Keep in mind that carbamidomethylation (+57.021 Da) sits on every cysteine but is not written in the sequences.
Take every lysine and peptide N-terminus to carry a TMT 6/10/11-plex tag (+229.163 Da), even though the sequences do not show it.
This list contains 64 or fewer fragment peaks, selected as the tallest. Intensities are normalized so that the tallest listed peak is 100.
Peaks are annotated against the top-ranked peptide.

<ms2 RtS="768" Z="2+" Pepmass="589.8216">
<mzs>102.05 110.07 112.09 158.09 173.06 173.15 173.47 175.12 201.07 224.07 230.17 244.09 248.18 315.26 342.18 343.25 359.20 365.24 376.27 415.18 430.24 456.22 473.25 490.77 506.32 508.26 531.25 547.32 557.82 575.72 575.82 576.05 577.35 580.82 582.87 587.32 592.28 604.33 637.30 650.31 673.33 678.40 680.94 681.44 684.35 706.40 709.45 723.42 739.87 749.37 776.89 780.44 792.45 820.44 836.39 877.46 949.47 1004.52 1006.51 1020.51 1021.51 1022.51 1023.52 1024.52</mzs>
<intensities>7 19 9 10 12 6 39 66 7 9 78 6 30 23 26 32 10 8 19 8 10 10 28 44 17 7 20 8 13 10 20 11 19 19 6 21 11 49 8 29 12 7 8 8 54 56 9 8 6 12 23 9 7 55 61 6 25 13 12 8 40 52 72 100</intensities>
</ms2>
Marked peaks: 102.05 imm. E, 112.09 imm. R-NH3, 158.09 y1-NH3, 175.12 y1, 230.17 intact tag, 315.26 a1, 342.18 y3-NH3, 343.25 b1, 359.20 y3, 456.22 y4-NH3, 473.25 y4, 506.32 b2, 577.35 b3, 580.82 parent-H2O²⁺, 673.33 y6, 678.40 a4, 706.40 b4, 792.45 a5, 820.44 b5, 836.39 y7, 1004.52 b7
Peptide: IYAENPSR
How sure: 99%
Organism: Chaetomium thermophilum
Measured neutral mass: 1177.629 Da

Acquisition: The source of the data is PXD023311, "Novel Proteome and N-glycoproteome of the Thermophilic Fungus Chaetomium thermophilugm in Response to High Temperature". The sample is from Thermochaetoides thermophila. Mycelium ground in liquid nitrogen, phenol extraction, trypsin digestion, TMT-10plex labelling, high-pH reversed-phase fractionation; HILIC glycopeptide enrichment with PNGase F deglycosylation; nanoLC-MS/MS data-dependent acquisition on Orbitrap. The sample: strain: CGMCC 3.17990; material: mycelium; medium: CCM medium; time: 3 days growth; temperature: 30, 50 and 55 °C mixed in one TMT set; fraction: 5. Digestion of the proteins employed trypsin. Note that the data were acquired on Q Exactive Plus with HCD fragmentation.